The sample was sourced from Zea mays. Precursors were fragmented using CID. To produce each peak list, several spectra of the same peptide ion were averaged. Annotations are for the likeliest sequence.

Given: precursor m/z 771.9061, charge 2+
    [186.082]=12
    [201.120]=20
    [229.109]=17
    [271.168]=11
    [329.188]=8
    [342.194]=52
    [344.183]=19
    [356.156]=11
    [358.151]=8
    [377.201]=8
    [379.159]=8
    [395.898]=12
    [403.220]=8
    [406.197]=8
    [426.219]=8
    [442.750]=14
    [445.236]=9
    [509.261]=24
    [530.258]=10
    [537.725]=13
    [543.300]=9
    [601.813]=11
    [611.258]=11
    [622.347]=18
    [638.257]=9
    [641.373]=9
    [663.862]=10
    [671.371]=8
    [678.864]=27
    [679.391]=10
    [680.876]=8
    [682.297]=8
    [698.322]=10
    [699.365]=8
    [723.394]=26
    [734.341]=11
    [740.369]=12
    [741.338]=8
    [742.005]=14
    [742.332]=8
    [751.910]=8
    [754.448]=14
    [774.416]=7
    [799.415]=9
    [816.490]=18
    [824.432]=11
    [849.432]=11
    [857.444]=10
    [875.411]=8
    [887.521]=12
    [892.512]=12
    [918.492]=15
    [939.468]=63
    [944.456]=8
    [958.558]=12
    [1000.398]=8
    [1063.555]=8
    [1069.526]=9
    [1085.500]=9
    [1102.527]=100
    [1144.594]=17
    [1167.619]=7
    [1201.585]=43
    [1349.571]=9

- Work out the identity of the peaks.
  509.26 [y(4)] | 622.35 [y(5)] | 723.39 [y(6)] | 824.43 [y(7)] | 939.47 [y(8)] | 1102.53 [y(9)] | 1201.59 [y(10)] | 229.11 [b(2)] | 342.19 [b(3)] | 344.18 [y(3)-H2O] | 1085.50 [y(9)-NH3] | 201.12 [a(2)]

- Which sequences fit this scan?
  DLIVYDTTLFQSK, probability 0.99